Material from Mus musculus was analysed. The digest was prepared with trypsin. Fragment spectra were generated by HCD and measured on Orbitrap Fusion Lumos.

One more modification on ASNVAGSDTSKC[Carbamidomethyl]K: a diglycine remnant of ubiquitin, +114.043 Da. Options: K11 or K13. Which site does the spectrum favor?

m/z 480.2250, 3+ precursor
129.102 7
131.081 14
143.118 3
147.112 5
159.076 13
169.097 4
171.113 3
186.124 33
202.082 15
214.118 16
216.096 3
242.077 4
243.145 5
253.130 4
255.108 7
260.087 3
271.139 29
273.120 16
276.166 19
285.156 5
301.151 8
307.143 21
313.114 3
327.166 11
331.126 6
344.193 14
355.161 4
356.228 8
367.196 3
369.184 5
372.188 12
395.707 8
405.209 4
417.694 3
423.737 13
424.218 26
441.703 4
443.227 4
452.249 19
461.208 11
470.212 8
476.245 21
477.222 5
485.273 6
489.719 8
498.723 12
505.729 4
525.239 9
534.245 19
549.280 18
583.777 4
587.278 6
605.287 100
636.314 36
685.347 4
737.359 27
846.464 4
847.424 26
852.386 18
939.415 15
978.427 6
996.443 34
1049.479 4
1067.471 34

It sits on K11: ASNVAGSDTSK[GG]C[Carbamidomethyl]K. y(1) at 147.112 and y(2) at 307.143 can be explained by K11 but not by K13.

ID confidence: 0.99
Peak labels: 129.102 [y(1)-H2O] | 131.081 [a(2)] | 143.118 [VA-CO internal] | 147.112 [y(1)] | 159.076 [b(2)] | 171.113 [VA internal] | 186.124 [NV-CO internal] | 202.082 [SN internal] | 214.118 [NV internal] | 216.096 [AGS internal] | 242.077 [GSD-H2O internal] | 255.108 [b(3)-H2O] | 260.087 [GSD internal] | 273.120 [b(3)] | 285.156 [NVA internal] | 301.151 [SNV internal] | 307.143 [y(2)] | 331.126 [AGSD internal] | 344.193 [a(4)] | 355.161 [b(4)-NH3] | 369.184 [y(5)^2] | 372.188 [b(4)] | 417.694 [y(6)-H2O^2] | 443.227 [b(5)] | 461.208 [y(7)-H2O^2] | 470.212 [y(7)^2] | 489.719 [y(8)-H2O^2] | 498.723 [y(8)^2] | 525.239 [y(9)-H2O^2] | 534.245 [y(9)^2] | 549.280 [y(3)] | 583.777 [y(10)^2] | 587.278 [b(7)] | 636.314 [y(4)] | 737.359 [y(5)] | 852.386 [y(6)] | 939.415 [y(7)] | 978.427 [y(8)-H2O] | 996.443 [y(8)] | 1067.471 [y(9)]